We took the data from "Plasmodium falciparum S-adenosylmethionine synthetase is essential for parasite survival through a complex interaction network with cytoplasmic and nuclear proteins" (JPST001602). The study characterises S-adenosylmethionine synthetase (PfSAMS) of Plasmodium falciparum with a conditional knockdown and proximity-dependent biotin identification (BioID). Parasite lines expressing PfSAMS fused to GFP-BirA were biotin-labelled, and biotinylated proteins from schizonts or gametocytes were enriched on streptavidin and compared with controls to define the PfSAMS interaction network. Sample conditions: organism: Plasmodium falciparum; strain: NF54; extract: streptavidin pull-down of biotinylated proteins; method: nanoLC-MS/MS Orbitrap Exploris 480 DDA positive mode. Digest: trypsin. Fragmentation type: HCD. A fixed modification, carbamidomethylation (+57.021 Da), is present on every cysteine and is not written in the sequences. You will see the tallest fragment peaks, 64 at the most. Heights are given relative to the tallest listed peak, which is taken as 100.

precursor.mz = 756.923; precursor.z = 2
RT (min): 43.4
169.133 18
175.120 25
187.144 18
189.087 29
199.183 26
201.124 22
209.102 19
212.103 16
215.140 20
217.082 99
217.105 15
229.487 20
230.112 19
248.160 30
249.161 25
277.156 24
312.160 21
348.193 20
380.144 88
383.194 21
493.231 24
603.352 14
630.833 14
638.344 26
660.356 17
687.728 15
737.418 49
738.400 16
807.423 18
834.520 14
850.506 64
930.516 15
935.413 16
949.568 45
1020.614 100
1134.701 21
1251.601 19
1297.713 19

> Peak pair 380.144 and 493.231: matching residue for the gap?
Gap 113.087: leucine or isoleucine (L/I), residue mass 113.084.

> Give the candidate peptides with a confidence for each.
SEYLAVLVNYITK
Reliability: 99%

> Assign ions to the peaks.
{"IT-CO internal": 187.14, "a(2)": 189.09, "IT internal": 215.14, "b(2)": 217.08, "y(2)": 248.16, "YL-CO internal": 249.16, "YL internal": 277.16, "YLA internal": 348.19, "b(3)": 380.14, "b(4)": 493.23, "y(5)": 638.34, "y(6)": 737.42, "y(7)": 850.51, "y(8)": 949.57, "y(9)": 1020.61}

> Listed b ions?
b2, b3 and b4.